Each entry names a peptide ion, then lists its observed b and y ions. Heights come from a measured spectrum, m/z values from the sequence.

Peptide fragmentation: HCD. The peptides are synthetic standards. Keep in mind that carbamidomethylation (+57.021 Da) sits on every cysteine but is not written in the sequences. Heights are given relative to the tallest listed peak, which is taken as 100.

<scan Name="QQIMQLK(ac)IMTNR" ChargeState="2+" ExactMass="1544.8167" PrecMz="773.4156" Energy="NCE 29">
<mz>175.119 257.124 289.162 370.208 390.210 501.249 521.250 523.295 588.815 634.334 742.392 804.440 917.524 1045.582 1176.623 1289.707</mz>
<height>10 34 12 17 32 8 55 4 4 52 4 78 77 69 100 70</height>
<label>"y1" "b2" "y2" "b3" "y3" "b4" "y4" "y8++" "y9++" "y5" "b6" "y6" "y7" "y8" "y9" "y10"</label>
</scan>

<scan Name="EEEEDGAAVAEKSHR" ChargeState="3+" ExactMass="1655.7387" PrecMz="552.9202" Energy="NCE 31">
<mz>175.119 259.092 264.156 312.178 328.677 364.196 388.135 399.210 413.730 449.249 484.767 513.278 527.305 570.791 635.313 656.347 699.834 727.385 764.355 826.453 897.490 1025.549 1140.576</mz>
<height>13 34 2 5 2 21 2 15 21 46 18 94 12 100 56 12 45 33 4 12 8 1 1</height>
<label>"y1" "b2" "y4++" "y2" "y5++" "y6++" "b3" "y3" "y7++" "y8++" "y9++" "y10++" "y4" "y11++" "y12++" "y5" "y13++" "y6" "y14++" "y7" "y8" "y10" "y11"</label>
</scan>

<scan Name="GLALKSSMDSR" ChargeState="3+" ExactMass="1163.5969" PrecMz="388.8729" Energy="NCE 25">
<mz>171.113 175.119 242.150 262.151 377.178 405.692 462.234 497.753 508.218 595.250 657.393 682.282 810.377</mz>
<height>31 3 5 48 12 50 22 100 5 15 2 68 21</height>
<label>"b2" "y1" "b3" "y2" "y3" "y7++" "y8++" "y9++" "y4" "y5" "b7" "y6" "y7"</label>
</scan>

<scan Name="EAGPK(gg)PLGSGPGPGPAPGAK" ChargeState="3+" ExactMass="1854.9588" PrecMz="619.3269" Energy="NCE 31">
<mz>147.113 201.087 218.150 258.108 270.661 275.171 347.698 372.224 376.208 424.735 443.261 453.246 496.762 525.272 540.314 581.814 597.336 630.341 694.388 751.410 799.936 807.436 828.447 848.462 864.457 905.484 951.489 992.516 1008.511 1049.537 1162.585 1259.674</mz>
<height>7 9 3 3 4 3 76 56 10 96 2 40 2 10 39 3 29 46 100 80 15 4 18 41 5 19 4 7 11 16 4 13</height>
<label>"y1" "b2" "y2" "b3" "y6++" "y3" "y8++" "y4" "y9++" "y10++" "y5" "y11++" "y12++" "y13++" "y6" "y14++" "y7" "y15++" "y8" "y9" "y17++" "b7" "y18++" "y10" "b8" "y11" "b9" "y12" "b10" "y13" "b12" "y15"</label>
</scan>

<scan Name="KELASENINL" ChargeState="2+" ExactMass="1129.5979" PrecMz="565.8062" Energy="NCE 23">
<mz>132.102 246.145 258.145 359.229 371.229 386.695 442.266 443.237 473.272 500.259 529.298 602.314 658.341 689.346 760.384 772.384 873.468 885.468 999.511</mz>
<height>13 61 2 5 11 10 20 13 3 25 9 2 11 4 4 60 2 100 29</height>
<label>"y1" "y2" "b2" "y3" "b3" "b7++" "b4" "b8++" "y4" "b9++" "b5" "y5" "b6" "y6" "y7" "b7" "y8" "b8" "b9"</label>
</scan>

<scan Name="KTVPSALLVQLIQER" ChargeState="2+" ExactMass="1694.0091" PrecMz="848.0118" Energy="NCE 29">
<mz>175.119 329.218 432.220 545.304 658.388 683.906 697.424 733.440 786.447 810.508 885.515 909.577 998.599 1111.683 1269.753 1366.805 1465.874 1566.921</mz>
<height>4 36 8 4 4 24 4 12 16 4 20 4 16 16 8 100 8 4</height>
<label>"y1" "b3" "y3" "y4" "y5" "y12++" "b7" "y13++" "y6" "b8" "y7" "b9" "y8" "y9" "y11" "y12" "y13" "y14"</label>
</scan>

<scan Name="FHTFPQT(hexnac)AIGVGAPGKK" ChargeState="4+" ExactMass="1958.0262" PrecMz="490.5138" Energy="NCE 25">
<mz>147.113 215.145 285.135 315.655 328.708 357.219 379.685 386.182 413.761 429.282 449.279 500.319 533.251 557.341 656.409 665.372 713.430 758.362 826.515 897.552</mz>
<height>4 2 24 1 6 15 7 5 26 24 7 8 9 49 17 2 100 9 38 8</height>
<label>"y1" "y4++" "b2" "b5++" "y7++" "y8++" "b6++" "b3" "y9++" "y4" "y10++" "y5" "b4" "y6" "y7" "y12++" "y8" "b6" "y9" "y10"</label>
</scan>

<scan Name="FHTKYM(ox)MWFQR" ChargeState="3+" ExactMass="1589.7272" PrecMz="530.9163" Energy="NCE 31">
<mz>175.119 285.135 303.178 318.666 384.187 386.182 450.246 539.236 603.283 636.325 653.807 722.337 767.366 914.401 1077.464</mz>
<height>23 100 16 2 4 7 94 6 13 86 60 13 56 13 32</height>
<label>"y1" "b2" "y2" "y4++" "y5++" "b3" "y3" "y7++" "y8++" "y4" "y9++" "y10++" "y5" "y6" "y7"</label>
</scan>

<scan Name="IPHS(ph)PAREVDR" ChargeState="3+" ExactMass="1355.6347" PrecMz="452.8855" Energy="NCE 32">
<mz>175.119 195.111 211.144 290.146 337.683 348.203 373.201 389.214 421.728 505.227 518.257 622.283 842.448</mz>
<height>48 2 8 2 5 2 3 8 100 20 12 17 3</height>
<label>"y1" "y3++" "b2" "y2" "y5++" "b3" "y6++" "y3" "y7++" "y8++" "y4" "y10++" "y7"</label>
</scan>

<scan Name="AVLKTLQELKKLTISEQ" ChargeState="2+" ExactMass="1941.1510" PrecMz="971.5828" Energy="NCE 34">
<mz>147.076 171.113 276.119 284.197 363.151 412.292 476.235 513.340 577.283 626.424 626.903 683.445 733.969 754.482 790.511 818.462 829.988 834.027 883.525 886.530 898.548 946.557 996.609 1059.641 1124.704 1188.683 1252.799 1316.742 1365.883 1429.826 1530.874</mz>
<height>100 99 11 29 28 21 12 53 13 27 8 25 31 19 31 39 27 11 26 19 19 27 25 13 29 14 16 16 22 18 49</height>
<label>"y1" "b2" "y2" "b3" "y3" "b4" "y4" "b5" "y5" "b6" "b11++" "b12++" "b13++" "b7" "b14++" "y7" "y14++" "b15++" "b8" "y15++" "b16++" "y8" "b9" "y9" "b10" "y10" "b11" "y11" "b12" "y12" "y13"</label>
</scan>